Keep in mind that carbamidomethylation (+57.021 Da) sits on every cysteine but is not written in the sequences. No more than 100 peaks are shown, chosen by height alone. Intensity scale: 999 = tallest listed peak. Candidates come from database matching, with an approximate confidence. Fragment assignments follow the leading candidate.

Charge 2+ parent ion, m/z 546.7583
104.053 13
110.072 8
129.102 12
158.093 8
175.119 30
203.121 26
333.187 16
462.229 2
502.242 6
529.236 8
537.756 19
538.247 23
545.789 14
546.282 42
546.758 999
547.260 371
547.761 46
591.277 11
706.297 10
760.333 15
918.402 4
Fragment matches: 175.119 y1 +R; 333.187 y3 +AS; 462.229 y4 +E; 591.277 y5 +E; 706.297 y6 +D; 502.242 b4; 760.333 b6 +EE; 918.402 b8 +AS; 158.093 y1-NH3; 203.121 a2; 537.756 precursor-H2O++; 538.247 precursor-NH3++; 546.758 precursor++; 104.053 imm. M; 547.260 precursor++ isotope; 547.761 precursor++ 2nd isotope
Ranking:
  MVRDEEASR [almost certain, 99%]
Modified residues: none | Elemental formula: C42H73N15O17S | Theoretical neutral mass: 1091.5030 Da | Share of listed intensity explained: 95% | Cleavages seen: 5 of 8 | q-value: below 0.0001 | Protein match: ATP-dependent protease ATPase subunit HslU (hslU, Q88D27) | Location: 224-232 | Taxon: Pseudomonas putida | Observed mass: 1091.502 Da

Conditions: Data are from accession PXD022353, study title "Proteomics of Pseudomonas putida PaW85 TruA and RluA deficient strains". The sample under study is from Pseudomonas putida KT2440. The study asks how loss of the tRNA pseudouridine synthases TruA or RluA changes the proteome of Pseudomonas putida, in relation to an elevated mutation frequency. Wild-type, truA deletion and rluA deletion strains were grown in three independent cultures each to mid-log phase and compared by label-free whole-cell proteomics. The sample: strain: PaW85 (KT2440 isogenic); material: whole cells; genotype: rluA deletion; medium: M9 glucose + casamino acids; time: mid-log phase. Enzyme: trypsin. Source instrument: LTQ Orbitrap XL.